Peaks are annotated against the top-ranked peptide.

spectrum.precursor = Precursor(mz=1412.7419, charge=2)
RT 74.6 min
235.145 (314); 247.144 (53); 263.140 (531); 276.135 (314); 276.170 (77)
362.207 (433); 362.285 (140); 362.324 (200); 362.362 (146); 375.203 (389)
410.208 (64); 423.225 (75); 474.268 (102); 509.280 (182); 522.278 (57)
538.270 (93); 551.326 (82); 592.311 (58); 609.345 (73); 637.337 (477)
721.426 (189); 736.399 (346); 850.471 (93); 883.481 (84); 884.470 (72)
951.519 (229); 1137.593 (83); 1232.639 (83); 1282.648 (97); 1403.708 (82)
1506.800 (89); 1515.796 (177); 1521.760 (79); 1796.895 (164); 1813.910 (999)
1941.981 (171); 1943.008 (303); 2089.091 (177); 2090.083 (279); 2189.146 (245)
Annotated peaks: y3 +EFK = 423.225, y4 +K = 551.326, y6 +GL = 721.426, y7 +E = 850.471, y8 +T = 951.519, y9 +W = 1137.593, y15 = 1813.910, y16 +K = 1941.981, y17 +F = 2089.091, b2 +VY = 263.140, b3 +V = 362.207, b4 +F = 509.280, b5 +Q = 637.337, b6 +V = 736.399, b7 +F = 883.481, y2-H2O = 276.170, y10-H2O = 1282.648, y15-NH3 = 1796.895, b13-H2O = 1506.800, a2 = 235.145, a5 = 609.345, precursor-H2O^2 = 1403.708, internal-VF = 247.144, internal-FQ = 276.135, internal-VFQ = 375.203, internal-YVF = 410.208, internal-YVFQ = 538.270, y17 13C = 2090.083
Peptide: VYVFQVFKPSDLTYWTEGLKEFK - 99%
Modified residues: none | Monoisotopic mass: 2823.4524 Da | Precursor mass error: +6.0 ppm | Intensity explained: 79% | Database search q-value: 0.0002 | Taxon: Dictyostelium discoideum | Observed mass: 2823.469 Da | Residues the ladder does not order: V1-Y2, P9-Y14, G18-L19, E21-K23

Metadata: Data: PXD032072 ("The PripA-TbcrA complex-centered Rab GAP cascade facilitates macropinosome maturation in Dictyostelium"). Organism of origin: Dictyostelium discoideum. The digesting enzyme was trypsin. MS instrument: Q Exactive | fragmentation: HCD.